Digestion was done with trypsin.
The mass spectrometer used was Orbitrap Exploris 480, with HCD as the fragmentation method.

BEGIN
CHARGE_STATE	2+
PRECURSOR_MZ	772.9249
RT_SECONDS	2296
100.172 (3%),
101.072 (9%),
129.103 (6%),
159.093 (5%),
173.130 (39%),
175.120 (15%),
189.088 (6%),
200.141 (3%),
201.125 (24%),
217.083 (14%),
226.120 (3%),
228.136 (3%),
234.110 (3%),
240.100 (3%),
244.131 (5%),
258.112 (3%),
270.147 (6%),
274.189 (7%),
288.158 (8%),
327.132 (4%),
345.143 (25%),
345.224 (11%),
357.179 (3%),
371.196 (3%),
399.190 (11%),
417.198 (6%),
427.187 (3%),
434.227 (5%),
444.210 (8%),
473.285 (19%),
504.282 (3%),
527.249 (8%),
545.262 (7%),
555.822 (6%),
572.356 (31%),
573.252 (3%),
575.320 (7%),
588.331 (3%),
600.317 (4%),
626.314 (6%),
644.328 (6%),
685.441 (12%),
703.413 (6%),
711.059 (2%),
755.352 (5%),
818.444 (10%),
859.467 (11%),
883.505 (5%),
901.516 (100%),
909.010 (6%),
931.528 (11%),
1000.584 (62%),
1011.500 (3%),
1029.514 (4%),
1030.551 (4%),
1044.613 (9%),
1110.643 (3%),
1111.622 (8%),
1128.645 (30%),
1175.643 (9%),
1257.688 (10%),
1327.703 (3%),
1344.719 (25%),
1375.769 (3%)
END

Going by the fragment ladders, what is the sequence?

Precursor neutral mass is 1543.835 Da (m/z 772.9249, charge state 2+).

Start at 19.018 (water plus a proton) and follow the y series from the C-terminus:
y1 175.120: +156.102 = R
y2 274.189: +99.069 = V
y3 345.224: +71.035 = A
y4 473.285: +128.061 = Q
y5 572.356: +99.071 = V
y6 685.441: +113.085 = L/I
y8 901.516: +216.075 = a gap consistent with C + L/I, or D + T, or E + S
y9 1000.584: +99.068 = V
y10 1128.645: +128.061 = Q
y11 1257.688: +129.043 = E
y12 1344.719: +87.031 = S
Last y ion to MH+: 200.12 = a gap consistent with L/I + S, or T + V

b series from the N-terminal end, starting value H+ (1.007):
b2 201.125: +200.118 = a gap consistent with L/I + S, or T + V
b3 288.158: +87.033 = S
b4 417.198: +129.040 = E
b5 545.262: +128.064 = Q
b6 644.328: +99.066 = V

So far the sequence reads (200.118 Da)SEQV(216.075 Da)LVQAVR, with masses in place of the unread parts. Any L could be I.

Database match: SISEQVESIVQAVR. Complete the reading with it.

The gap of 200.118 is SI, calculated 200.116.
The gap of 216.075 is ES, calculated 216.075.
Peptide mass: 1543.821 Da (calculated).

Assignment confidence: 99%
Ion assignments: [(901.516, "y8"), (1000.584, "y9"), (173.130, "a2"), (572.356, "y5"), (1128.645, "y10"), (1344.719, "y12"), (345.143, "internal SEQ"), (201.125, "b2"), (473.285, "y4"), (175.120, "y1"), (217.083, "internal SE"), (685.441, "y6"), (399.190, "b4-H2O"), (345.224, "y3"), (1257.688, "y11"), (101.072, "imm Q"), (527.249, "b5-H2O"), (1111.622, "y10-NH3"), (288.158, "b3"), (444.210, "internal SEQV"), (545.262, "b5"), (274.189, "y2"), (626.314, "b6-H2O"), (644.328, "b6"), (417.198, "b4"), (189.088, "internal SE-CO"), (555.822, "y10-H2O++"), (270.147, "b3-H2O"), (883.505, "y8-H2O"), (327.132, "internal SEQ-H2O"), (240.100, "internal EQ-H2O"), (258.112, "internal EQ"), (228.136, "internal QV"), (1110.643, "y10-H2O"), (1327.703, "y12-NH3"), (200.141, "internal QV-CO"), (357.179, "internal EQV")]
Looks chimeric with: WADKVGGDISIMLLDKASLER (3+, m/z 773.08): y4 504.282, y5 575.320, b5 600.317, y6 703.413, y7 818.444, y8 931.528, y9 1044.613, y12 1375.769